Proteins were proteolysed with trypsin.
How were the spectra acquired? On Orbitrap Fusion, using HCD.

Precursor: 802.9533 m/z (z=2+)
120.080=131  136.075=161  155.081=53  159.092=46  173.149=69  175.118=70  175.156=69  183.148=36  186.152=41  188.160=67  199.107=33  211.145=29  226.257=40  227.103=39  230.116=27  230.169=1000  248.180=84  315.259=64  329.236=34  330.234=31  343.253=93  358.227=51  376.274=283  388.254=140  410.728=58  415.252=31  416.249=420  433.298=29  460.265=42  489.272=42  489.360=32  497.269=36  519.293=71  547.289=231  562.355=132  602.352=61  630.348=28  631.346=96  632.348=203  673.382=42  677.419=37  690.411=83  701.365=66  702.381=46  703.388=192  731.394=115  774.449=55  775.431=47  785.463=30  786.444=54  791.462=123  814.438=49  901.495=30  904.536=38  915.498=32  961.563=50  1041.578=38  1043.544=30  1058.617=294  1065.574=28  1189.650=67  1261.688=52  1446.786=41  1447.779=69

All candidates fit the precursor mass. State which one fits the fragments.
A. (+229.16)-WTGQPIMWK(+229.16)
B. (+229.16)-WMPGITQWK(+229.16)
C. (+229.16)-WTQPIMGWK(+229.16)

B; (+229.16)-WMPGITQWK(+229.16). Ion matches (b and y): 6 for A, 14 for B and 5 for C.

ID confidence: 99%
Marked peaks: immonium W at 159.092, tag ion at 230.169, y1 at 376.274, a1 at 388.254, b1 at 416.249, int(PGITQ) at 497.269, a2 at 519.293, b2 at 547.289, y2 at 562.355, y3-17 at 673.382, y3 at 690.411, b4 at 701.365, y4 at 791.462, b5 at 814.438, y5 at 904.536, b6 at 915.498, y6 at 961.563, y7-17 at 1041.578, b7 at 1043.544, y7 at 1058.617, y8 at 1189.650